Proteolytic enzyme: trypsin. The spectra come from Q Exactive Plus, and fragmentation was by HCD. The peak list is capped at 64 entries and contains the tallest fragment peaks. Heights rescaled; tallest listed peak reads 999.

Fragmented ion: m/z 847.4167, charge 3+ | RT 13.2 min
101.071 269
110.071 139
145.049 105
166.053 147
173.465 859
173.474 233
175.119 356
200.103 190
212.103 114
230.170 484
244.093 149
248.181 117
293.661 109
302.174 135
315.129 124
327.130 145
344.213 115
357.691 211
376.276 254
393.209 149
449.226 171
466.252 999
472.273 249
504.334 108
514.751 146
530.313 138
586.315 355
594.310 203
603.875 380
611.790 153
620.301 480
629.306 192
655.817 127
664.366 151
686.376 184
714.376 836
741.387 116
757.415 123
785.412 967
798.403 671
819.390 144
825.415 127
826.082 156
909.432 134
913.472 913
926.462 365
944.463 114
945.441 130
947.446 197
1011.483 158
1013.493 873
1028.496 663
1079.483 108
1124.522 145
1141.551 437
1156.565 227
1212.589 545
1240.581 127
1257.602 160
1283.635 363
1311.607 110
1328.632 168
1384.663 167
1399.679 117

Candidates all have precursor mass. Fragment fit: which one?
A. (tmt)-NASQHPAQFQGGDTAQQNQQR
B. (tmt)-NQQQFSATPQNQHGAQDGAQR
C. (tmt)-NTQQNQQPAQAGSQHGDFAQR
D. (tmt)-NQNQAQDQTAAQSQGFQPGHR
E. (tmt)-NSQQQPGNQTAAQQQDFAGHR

It is D, (tmt)-NQNQAQDQTAAQSQGFQPGHR. The counts of b and y ions that match are 2 for A, 3 for B, 2 for C, 22 for D and 2 for E.

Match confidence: 0.99
What each peak is: 101.071: imm. Q, 110.071: imm. H, 175.119: y(1), 200.103: internal QA, 230.170: intact tag, 244.093: internal QD, 315.129: internal AQD, 344.213: b(1), 449.226: y(4)-NH3, 466.252: y(4), 472.273: b(2), 586.315: b(3), 594.310: y(5), 686.376: a(4), 714.376: b(4), 741.387: y(6), 757.415: a(5), 785.412: b(5), 798.403: y(7), 909.432: y(8)-NH3, 913.472: b(6), 926.462: y(8), 1013.493: y(9), 1028.496: b(7), 1124.522: y(10)-NH3, 1141.551: y(10), 1156.565: b(8), 1212.589: y(11), 1240.581: b(9)-NH3, 1257.602: b(9), 1283.635: y(12), 1311.607: b(10)-NH3, 1328.632: b(10), 1384.663: y(13), 1399.679: b(11)